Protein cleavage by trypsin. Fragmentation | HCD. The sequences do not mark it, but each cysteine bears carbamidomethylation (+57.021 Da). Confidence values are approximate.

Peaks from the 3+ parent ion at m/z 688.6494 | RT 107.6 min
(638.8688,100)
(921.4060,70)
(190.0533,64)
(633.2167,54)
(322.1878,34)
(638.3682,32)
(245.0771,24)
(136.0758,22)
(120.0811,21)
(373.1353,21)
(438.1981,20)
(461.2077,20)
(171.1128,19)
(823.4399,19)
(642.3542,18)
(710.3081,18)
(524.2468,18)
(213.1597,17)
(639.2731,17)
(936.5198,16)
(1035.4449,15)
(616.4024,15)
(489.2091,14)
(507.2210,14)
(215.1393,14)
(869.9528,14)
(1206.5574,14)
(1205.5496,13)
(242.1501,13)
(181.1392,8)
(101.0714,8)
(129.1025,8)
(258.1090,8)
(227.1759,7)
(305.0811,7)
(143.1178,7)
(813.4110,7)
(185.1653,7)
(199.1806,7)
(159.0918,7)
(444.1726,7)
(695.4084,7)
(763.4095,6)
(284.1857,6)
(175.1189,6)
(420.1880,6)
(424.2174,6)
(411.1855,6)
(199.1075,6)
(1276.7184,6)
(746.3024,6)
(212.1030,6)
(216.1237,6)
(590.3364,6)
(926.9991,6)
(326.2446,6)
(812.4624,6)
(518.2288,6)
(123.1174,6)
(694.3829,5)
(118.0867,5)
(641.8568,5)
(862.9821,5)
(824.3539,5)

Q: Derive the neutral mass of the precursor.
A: Subtract 1.00728 from the m/z and multiply the result by 3: 2062.926 Da.

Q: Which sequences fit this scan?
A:
* [Acetyl]-M[Oxidation]DEQALLGLNPNADSDFR (99%)

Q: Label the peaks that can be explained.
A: 101.0714 -> Imm-Q, 120.0811 -> Imm-F, 143.1178 -> int LG-CO, 171.1128 -> int LG, 175.1189 -> y1, 190.0533 -> b1, 199.1806 -> int LL-CO, 212.1030 -> int NP, 227.1759 -> int LL, 245.0771 -> int DE, 258.1090 -> int EQ, 305.0811 -> b2, 322.1878 -> y2, 373.1353 -> int DEQ, 420.1880 -> y3-NH3, 444.1726 -> int DEQA, 461.2077 -> y8 2+, 507.2210 -> y4-NH3, 518.2288 -> y9 2+, 524.2468 -> y4, 633.2167 -> b5, 639.2731 -> y5, 710.3081 -> y6, 746.3024 -> b6, 824.3539 -> y7, 921.4060 -> y8, 1035.4449 -> y9, 1205.5496 -> y11, 1206.5574 -> y11 isotope

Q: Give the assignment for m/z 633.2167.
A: At m/z 633.2167 the ion is b5, which denotes the first 5 residues (MDEQA), charge 1+.

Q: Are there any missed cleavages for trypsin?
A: None present.

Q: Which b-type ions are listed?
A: b1, b2, b5 and b6.